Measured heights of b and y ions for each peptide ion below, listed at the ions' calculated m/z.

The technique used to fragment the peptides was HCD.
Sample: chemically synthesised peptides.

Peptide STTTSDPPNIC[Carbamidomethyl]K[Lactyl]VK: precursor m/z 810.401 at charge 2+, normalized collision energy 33
147.113,100 "y1"
189.087,44 "b2"
246.181,19 "y2"
593.241,23 "b6"

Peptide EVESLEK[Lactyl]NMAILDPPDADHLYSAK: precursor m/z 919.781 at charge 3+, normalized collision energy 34
147.113,24 "y1"
218.150,9 "y2"
229.118,21 "b2"
305.182,11 "y3"
358.161,9 "b3"
468.245,14 "y4"
558.770,13 "y10^2"
607.296,46 "y11^2"
718.388,21 "y6"
904.452,13 "y8"
1019.479,15 "y9"
1020.478,8 "b18^2"
1116.532,86 "y10"
1132.519,11 "b9"
1203.556,9 "b10"
1213.585,100 "y11"
1316.640,7 "b11"
1328.612,11 "y12"

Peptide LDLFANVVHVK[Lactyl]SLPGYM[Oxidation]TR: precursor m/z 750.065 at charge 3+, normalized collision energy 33
175.119,10 "y1"
212.105,6 "y3^2"
229.118,95 "b2"
276.167,3 "y2"
342.202,43 "b3"
370.673,27 "y6^2"
423.202,5 "y3"
489.271,3 "b4"
586.265,3 "y4"
643.287,10 "y5"
674.351,2 "b6"
688.853,45 "y11^2"
738.387,15 "y12^2"
740.340,100 "y6"
773.419,3 "b7"
787.922,7 "y13^2"
844.943,23 "y14^2"
853.424,10 "y7"
872.488,2 "b8"
880.462,62 "y15^2"
913.496,2 "b16^2"
940.456,43 "y8"
953.996,45 "y16^2"
1009.547,3 "b9"
1010.538,16 "y17^2"
1037.537,7 "b18^2"
1068.051,12 "y18^2"
1108.615,3 "b10"
1140.572,63 "y9"
1239.640,35 "y10"
1376.699,38 "y11"
1395.763,3 "b12"
1475.767,12 "y12"

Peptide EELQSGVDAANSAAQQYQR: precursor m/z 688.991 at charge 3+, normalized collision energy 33
175.119,39 "y1"
259.092,31 "b2"
303.178,17 "y2"
361.683,2 "y5^2"
372.177,10 "b3"
397.201,2 "y6^2"
466.241,32 "y3"
500.235,7 "b4"
587.267,4 "b5"
594.299,40 "y4"
644.289,7 "b6"
722.358,55 "y5"
743.357,6 "b7"
793.395,100 "y6"
847.398,4 "y16^2"
858.384,8 "b8"
864.432,45 "y7"
929.421,8 "b9"
951.464,36 "y8"
1000.458,5 "b10"
1065.507,35 "y9"
1136.544,10 "y10"
1207.581,3 "y11"
1322.608,3 "y12"

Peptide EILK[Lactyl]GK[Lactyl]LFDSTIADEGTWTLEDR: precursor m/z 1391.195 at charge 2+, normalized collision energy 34
175.119,100 "y1"
243.134,39 "b2"
290.146,51 "y2"
419.188,29 "y3"
532.273,19 "y4"
633.320,41 "y5"
1106.511,61 "y9"
1221.538,49 "y10"
1292.575,73 "y11"
1405.659,27 "y12"
1593.739,50 "y14"
1708.766,38 "y15"
1855.834,32 "y16"

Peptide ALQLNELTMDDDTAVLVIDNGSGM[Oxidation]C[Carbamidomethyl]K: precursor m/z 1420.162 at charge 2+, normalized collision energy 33
185.128,20 "b2"
511.200,53 "y4"
655.254,100 "y6"

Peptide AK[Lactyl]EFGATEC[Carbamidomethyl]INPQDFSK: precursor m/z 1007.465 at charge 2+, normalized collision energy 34
147.113,12 "y1"
234.145,16 "y2"
272.160,83 "b2"
381.213,20 "y3"
401.203,36 "b3"
496.240,20 "y4"
721.352,100 "y6"
835.394,25 "y7"
948.479,7 "y8"
1466.658,5 "y13"

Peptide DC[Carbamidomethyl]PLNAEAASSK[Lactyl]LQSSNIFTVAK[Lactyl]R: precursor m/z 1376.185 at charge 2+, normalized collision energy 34
175.119,49 "y1"
375.235,25 "y2"
446.272,100 "y3"
545.341,19 "y4"
646.388,47 "y5"
793.457,68 "y6"
906.541,14 "y7"
1020.584,18 "y8"
1107.616,28 "y9"
1194.648,77 "y10"
1322.706,69 "y11"
1435.790,62 "y12"
1635.906,24 "y13"
1722.938,28 "y14"
1731.785,9 "b16"
1809.970,40 "y15"
1881.008,26 "y16"
1952.045,13 "y17"

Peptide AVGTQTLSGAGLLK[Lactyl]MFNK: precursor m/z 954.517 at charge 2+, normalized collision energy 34
147.113,25 "y1"
171.113,42 "b2"
228.134,25 "b3"
261.156,50 "y2"
329.182,19 "b4"
408.224,51 "y3"
457.241,6 "b5"
539.265,72 "y4"
558.288,9 "b6"
739.381,66 "y5"
815.426,3 "b9"
852.465,38 "y6"
965.549,8 "y7"
1022.570,51 "y8"
1093.607,19 "y9"
1150.629,55 "y10"
1237.661,100 "y11"
1350.745,31 "y12"
1451.793,30 "y13"
1579.851,7 "y14"

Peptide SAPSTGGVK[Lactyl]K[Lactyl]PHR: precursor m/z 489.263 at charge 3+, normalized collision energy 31
159.076,46 "b2"
175.119,90 "y1"
205.119,3 "y3^2"
256.129,5 "b3"
312.178,5 "y2"
343.161,1 "b4"
405.235,18 "y5^2"
409.231,100 "y3"
454.769,6 "y6^2"
483.280,15 "y7^2"
511.791,54 "y8^2"
562.315,46 "y9^2"
605.831,37 "y10^2"
609.347,34 "y4"
654.357,56 "y11^2"
809.463,39 "y5"
857.436,1 "b9"
908.531,5 "y6"
965.553,9 "y7"
1022.574,11 "y8"
1123.622,7 "y9"
1210.654,4 "y10"